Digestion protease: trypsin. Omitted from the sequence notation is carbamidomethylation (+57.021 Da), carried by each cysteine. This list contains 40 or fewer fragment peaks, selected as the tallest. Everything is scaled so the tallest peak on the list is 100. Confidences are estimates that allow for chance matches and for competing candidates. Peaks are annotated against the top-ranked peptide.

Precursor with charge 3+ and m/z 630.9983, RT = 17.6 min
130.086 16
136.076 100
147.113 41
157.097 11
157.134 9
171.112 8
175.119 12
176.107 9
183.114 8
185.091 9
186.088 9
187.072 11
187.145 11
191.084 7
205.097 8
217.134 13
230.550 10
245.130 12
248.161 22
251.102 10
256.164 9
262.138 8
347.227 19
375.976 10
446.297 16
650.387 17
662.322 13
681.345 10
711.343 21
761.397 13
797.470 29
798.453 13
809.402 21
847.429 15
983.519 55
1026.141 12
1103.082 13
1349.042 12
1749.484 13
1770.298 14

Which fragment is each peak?
130.086 → y1-NH3
147.113 → y1
157.097 → VG internal
187.072 → GE internal
205.097 → FG internal
217.134 → a2
245.130 → b2
248.161 → y2
347.227 → y3
446.297 → y4
650.387 → y6
662.322 → PAHDLQ internal
681.345 → b6
797.470 → y7
809.402 → b7
983.519 → y9

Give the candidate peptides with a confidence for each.
FPAHDLQVGEFGFVVTK (near certain)

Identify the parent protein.
Plasminogen-binding protein PgbA (pgbA, O25249, Helicobacter pylori), residues 41 to 57.

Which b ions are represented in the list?
b2, b6 and b7.

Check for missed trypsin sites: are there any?
None.